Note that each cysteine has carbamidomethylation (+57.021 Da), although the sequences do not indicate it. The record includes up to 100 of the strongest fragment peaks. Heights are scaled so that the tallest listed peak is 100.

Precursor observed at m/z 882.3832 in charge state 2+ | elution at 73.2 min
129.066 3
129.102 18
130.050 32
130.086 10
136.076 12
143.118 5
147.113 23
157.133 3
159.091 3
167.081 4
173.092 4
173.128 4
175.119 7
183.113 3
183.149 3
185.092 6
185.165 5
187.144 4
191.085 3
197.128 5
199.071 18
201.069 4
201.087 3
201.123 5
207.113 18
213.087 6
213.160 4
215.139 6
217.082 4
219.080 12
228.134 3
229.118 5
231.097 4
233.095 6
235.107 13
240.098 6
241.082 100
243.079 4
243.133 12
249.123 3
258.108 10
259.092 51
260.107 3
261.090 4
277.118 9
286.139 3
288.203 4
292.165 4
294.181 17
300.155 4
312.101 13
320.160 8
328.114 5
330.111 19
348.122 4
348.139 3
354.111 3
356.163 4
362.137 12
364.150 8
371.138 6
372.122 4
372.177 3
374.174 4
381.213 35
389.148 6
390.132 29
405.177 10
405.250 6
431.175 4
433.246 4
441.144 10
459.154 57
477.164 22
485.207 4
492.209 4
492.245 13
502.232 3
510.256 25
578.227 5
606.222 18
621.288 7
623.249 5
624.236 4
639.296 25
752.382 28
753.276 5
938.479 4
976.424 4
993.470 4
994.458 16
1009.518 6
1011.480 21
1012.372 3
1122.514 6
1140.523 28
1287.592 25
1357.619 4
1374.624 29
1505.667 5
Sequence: (+42.01)-SEMSFEQMLEESFK (99%)
Modified residues: acetylation on the N-terminus | Calculated monoisotopic mass: 1762.7430 Da | Mass error: +5.0 ppm | Bond coverage: 12 of 13 | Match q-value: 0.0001 | Protein: 30S ribosomal protein S1 (rps1, C7GDH9) | Taxon: Roseburia intestinalis | Residues the ladder does not order: Q7-M8
Peak assignments:
129.102: y1-H2O
130.050: b1
130.086: y1-NH3
147.113: y1
191.085: int MS-CO
199.071: int ES-H2O
201.069: int MS-H2O
207.113: int SF-CO
215.139: int LE-CO
217.082: int ES
219.080: int MS
231.097: a2
233.095: int EM-CO
235.107: int SF
240.098: int EQ-H2O
241.082: b2-H2O
243.079: int EM-H2O
243.133: int LE
249.123: int FE-CO
258.108: int EQ
259.092: b2
260.107: int QM
261.090: int EM
277.118: int FE
294.181: y2
330.111: int EMS-H2O
348.122: int EMS
356.163: int MLE-H2O
362.137: a3
364.150: int SFE
371.138: int EQM-H2O
372.122: b3-H2O
372.177: int LEE
374.174: int MLE
381.213: y3
389.148: int EQM
390.132: b3
405.177: int FEQ
459.154: b4-H2O
477.164: b4
492.209: int SFEQ
492.245: y4-H2O
502.232: int EQML
510.256: y4
606.222: b5-H2O
621.288: y5-H2O
624.236: b5
639.296: y5
752.382: y6
753.276: b6
993.470: y8-H2O
994.458: y8-NH3
1011.480: y8
1012.372: b8
1122.514: y9-H2O
1140.523: y9
1287.592: y10
1374.624: y11
1505.667: y12

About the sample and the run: This one is from Roseburia intestinalis L1-82. Mid-exponential cultures; bead-beating lysis, TCA precipitation, SDS-PAGE cut into five slices, in-gel tryptic digestion, C18 ZipTip desalting; nanoLC-MS/MS on Q Exactive; MaxQuant label-free quantification. Sample conditions: strain: L1-82; genome: PRJNA30005; medium: YCFA with 0.5% glucose; time: mid-exponential phase. The digestion used trypsin. Fragmentation by HCD; spectra measured on Q Exactive.